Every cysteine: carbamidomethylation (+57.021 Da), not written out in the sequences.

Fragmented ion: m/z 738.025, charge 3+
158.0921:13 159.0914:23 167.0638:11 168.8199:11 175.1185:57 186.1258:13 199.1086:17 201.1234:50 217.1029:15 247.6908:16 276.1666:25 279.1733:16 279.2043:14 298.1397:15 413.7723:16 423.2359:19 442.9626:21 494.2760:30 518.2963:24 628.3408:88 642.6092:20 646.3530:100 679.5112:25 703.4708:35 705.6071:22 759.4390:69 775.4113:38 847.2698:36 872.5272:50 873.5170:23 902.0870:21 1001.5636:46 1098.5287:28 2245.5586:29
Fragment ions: 175.1185 y1+ | 276.1666 y2+ | 518.2963 y4+ | 646.3530 y5+ | 759.4390 y6+ | 872.5272 y7+ | 1001.5636 y8+ | 494.2760 b4+ | 158.0921 y1-NH3+ | 186.1258 y3-H2O++ | 628.3408 y5-H2O+
Possible identities:
#1 AKFFPEDCSEELIQEITR - 90%
Modifications: only the fixed ones | Monoisotopic mass: 2211.0518 Da | Share of listed intensity explained: 50% | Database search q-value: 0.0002 | Species: Elysia crispata | Observed mass: 2211.053 Da | Residues the ladder does not order: A1-F4, P5-E10, E15-I16

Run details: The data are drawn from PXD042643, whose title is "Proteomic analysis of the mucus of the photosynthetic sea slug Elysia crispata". The specimen is from Elysia crispata. The sample: material: mucus; time: adult. Digestion of the proteins employed trypsin. For these measurements the instrument was Q Exactive and fragmentation was done by HCD.